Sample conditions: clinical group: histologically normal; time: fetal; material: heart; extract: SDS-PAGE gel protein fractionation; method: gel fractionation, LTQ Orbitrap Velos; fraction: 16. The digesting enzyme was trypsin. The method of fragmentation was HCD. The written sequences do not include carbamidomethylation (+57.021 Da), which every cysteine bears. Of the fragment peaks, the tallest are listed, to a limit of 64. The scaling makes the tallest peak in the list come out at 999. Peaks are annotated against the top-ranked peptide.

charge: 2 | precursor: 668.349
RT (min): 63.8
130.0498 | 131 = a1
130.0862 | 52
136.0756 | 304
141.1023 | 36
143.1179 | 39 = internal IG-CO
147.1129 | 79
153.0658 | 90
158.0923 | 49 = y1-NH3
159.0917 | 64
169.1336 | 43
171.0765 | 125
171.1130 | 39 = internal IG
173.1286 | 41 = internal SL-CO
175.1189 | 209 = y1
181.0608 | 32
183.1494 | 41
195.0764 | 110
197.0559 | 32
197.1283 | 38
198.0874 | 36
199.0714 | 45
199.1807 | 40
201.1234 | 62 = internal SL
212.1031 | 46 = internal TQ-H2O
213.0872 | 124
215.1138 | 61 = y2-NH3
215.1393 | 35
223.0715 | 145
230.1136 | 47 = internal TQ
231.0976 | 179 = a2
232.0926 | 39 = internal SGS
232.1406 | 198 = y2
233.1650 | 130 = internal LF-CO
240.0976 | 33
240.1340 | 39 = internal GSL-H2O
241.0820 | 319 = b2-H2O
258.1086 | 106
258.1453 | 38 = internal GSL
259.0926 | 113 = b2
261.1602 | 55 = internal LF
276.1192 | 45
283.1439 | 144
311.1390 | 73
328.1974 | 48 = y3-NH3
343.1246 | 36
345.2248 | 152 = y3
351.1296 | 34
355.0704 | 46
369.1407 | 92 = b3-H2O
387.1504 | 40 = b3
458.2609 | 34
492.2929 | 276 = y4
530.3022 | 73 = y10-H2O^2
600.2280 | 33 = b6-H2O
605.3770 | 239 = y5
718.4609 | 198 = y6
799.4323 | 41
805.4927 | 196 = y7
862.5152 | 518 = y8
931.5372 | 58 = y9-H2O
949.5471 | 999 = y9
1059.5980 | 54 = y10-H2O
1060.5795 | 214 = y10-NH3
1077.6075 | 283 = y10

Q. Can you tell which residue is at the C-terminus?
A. Arginine, i.e. R.

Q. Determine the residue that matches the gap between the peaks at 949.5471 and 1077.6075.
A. The gap equals 128.0604 and corresponds to glutamine (Q), which has a residue mass of 128.0586.

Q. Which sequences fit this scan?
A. (ac)-DTQSGSLLFIGR
Confidence: almost certain, 99%

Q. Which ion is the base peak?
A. The m/z 949.5471 peak is y9, meaning the last 9 residues (SGSLLFIGR), charge 1+.

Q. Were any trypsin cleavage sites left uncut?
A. It has none.

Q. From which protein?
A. Serpin H1 (SERPINH1, P50454), residues 394 to 405.